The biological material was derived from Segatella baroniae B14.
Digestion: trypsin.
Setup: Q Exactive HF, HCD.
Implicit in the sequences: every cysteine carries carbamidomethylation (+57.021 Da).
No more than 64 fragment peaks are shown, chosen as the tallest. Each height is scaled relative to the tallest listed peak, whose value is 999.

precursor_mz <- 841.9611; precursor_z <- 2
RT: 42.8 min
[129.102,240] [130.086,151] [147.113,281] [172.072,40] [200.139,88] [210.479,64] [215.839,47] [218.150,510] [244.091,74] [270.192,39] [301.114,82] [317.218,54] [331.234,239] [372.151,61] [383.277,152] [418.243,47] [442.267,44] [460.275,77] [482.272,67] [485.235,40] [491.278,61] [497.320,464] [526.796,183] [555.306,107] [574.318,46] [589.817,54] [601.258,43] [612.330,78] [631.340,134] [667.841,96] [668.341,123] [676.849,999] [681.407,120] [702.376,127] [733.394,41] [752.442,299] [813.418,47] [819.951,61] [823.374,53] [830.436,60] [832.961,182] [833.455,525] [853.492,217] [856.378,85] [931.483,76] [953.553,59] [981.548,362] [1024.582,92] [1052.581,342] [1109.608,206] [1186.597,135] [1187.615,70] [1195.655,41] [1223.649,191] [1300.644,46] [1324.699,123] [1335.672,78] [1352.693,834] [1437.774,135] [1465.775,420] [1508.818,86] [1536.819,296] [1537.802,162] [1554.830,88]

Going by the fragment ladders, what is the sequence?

The neutral mass calculated from the precursor m/z 841.9611 and charge 2+ is 1681.908 Da.

From the C-terminus, the y series, with water plus one proton (19.018) as its origin:
y1 147.113: +128.095 = K
y2 218.150: +71.037 = A
y3 331.234: +113.084 = L/I
y4 460.275: +129.041 = E
y5 574.318: +114.043 = N
y6 631.340: +57.022 = G
y7 702.376: +71.036 = A
y8 830.436: +128.060 = Q
y9 931.483: +101.047 = T
y(n) 1186.597: +255.114 = residues not identified by this step
y(n) 1300.644: +114.047 = N
Last y ion to MH+: 382.27 = residues not identified by this step

b series, N-terminal residue first, counted from a proton (1.007):
b2 270.192: +269.185 = a mass that would fit L/I + R
b3 383.277: +113.085 = L/I
b4 497.320: +114.043 = N
b6 681.407: +184.087 = a mass that would fit P + S
b7 752.442: +71.035 = A
b8 853.492: +101.050 = T
b9 981.548: +128.056 = Q
b10 1052.581: +71.033 = A
b11 1109.608: +57.027 = G
b12 1223.649: +114.041 = N
b13 1352.693: +129.044 = E
b14 1465.775: +113.082 = L/I
b15 1536.819: +71.044 = A
Going from the last b ion to the whole peptide (MH+ minus water): 128.09 = K

So far the sequence reads [gap 269.185]LN[gap 184.087]ATQAGNELAK, with masses in place of the unread parts. Mass does not tell L from I, so L stands for either.

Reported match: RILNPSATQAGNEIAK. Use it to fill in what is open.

The gap of 269.185 is RI, calculated 269.185.
The gap of 184.087 is PS, calculated 184.085.
Total: 1681.911 Da calculated, 1681.908 Da from the precursor.

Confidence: secure, 99%
Labelled peaks: {"147.113": "y1", "218.150": "y2", "331.234": "y3", "460.275": "y4", "574.318": "y5", "631.340": "y6", "702.376": "y7", "830.436": "y8", "931.483": "y9", "1186.597": "y12", "1300.644": "y13", "270.192": "b2", "383.277": "b3", "497.320": "b4", "681.407": "b6", "752.442": "b7", "853.492": "b8", "981.548": "b9", "491.278": "b9(2+)", "1052.581": "b10", "526.796": "b10(2+)", "1109.608": "b11", "555.306": "b11(2+)", "1223.649": "b12", "612.330": "b12(2+)", "1352.693": "b13", "676.849": "b13(2+)", "1465.775": "b14", "733.394": "b14(2+)", "1536.819": "b15", "129.102": "y1-18", "130.086": "y1-17", "200.139": "y2-18", "442.267": "y4-18", "813.418": "y8-17", "1508.818": "y15-18", "418.243": "b8-18(2+)", "482.272": "b9-18(2+)", "1335.672": "b13-17", "667.841": "b13-18(2+)", "668.341": "b13-17(2+)", "953.553": "a9", "1195.655": "a12", "1324.699": "a13", "1437.774": "a14", "832.961": "prec-18(2+)", "833.455": "prec-17(2+)", "172.072": "GN internal", "244.091": "NE internal", "301.114": "GNE internal", "372.151": "AGNE internal", "485.235": "PSATQ internal"}